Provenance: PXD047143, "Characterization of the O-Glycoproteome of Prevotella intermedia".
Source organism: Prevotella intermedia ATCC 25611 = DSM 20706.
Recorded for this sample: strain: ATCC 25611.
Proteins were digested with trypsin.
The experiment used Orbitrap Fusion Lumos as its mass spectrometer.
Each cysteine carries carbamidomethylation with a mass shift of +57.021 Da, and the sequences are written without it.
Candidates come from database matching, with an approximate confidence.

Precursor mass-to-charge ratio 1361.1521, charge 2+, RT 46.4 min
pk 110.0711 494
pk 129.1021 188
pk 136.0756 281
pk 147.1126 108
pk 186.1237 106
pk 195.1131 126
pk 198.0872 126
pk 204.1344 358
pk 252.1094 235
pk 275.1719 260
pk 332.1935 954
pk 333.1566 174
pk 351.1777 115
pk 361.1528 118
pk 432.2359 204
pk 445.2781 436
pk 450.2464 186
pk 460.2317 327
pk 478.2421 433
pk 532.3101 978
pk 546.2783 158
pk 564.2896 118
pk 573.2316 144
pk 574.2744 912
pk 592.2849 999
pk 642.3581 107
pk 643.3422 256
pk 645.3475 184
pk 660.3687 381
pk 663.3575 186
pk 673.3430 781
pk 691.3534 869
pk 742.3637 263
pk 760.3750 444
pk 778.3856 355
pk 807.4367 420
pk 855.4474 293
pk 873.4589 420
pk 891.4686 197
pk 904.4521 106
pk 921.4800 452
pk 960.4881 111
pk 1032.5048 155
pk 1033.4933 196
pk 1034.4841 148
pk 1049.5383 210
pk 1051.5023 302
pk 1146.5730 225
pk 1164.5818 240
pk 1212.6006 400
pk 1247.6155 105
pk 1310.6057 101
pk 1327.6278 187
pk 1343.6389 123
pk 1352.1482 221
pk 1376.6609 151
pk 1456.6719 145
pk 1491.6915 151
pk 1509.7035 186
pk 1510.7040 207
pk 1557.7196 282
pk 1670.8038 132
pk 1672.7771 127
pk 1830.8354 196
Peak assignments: {"147.1126": "y1", "204.1344": "y2", "275.1719": "y3", "332.1935": "y4", "445.2781": "y5", "532.3101": "y6", "660.3687": "y7", "807.4367": "y8", "921.4800": "y9", "1049.5383": "y10", "1212.6006": "y11", "1327.6278": "y12", "1456.6719": "y13", "1557.7196": "y14", "1670.8038": "y15", "1830.8354": "y16", "478.2421": "b4", "592.2849": "b5", "691.3534": "b6", "778.3856": "b7", "891.4686": "b8", "1051.5023": "b9", "1164.5818": "b10", "1509.7035": "b13", "1672.7771": "b14", "129.1021": "y1-H2O", "186.1237": "y2-H2O", "642.3581": "y7-H2O", "643.3422": "y7-NH3", "904.4521": "y9-NH3", "1032.5048": "y10-NH3", "1310.6057": "y12-NH3", "195.1131": "b2-H2O", "460.2317": "b4-H2O", "574.2744": "b5-H2O", "673.3430": "b6-H2O", "760.3750": "b7-H2O", "873.4589": "b8-H2O", "1033.4933": "b9-H2O", "1146.5730": "b10-H2O", "1247.6155": "b11-H2O", "1376.6609": "b12-H2O", "1491.6915": "b13-H2O", "450.2464": "a4", "564.2896": "a5", "663.3575": "a6", "1352.1482": "parent-H2O²⁺", "252.1094": "HN internal", "351.1777": "HNV internal", "361.1528": "SLC internal", "110.0711": "immonium H", "136.0756": "immonium Y", "1510.7040": "b13+i"}
Putative IDs:
1. [+42.0106]-LGQHNVSLCITEDYQNFQSLGAGK	90%
Mods: acetylation on the N-terminus | Elemental formula: C117H181N33O40S | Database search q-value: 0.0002 | Observed mass: 2720.290 Da | Order not fixed by the main ion series: L1-H4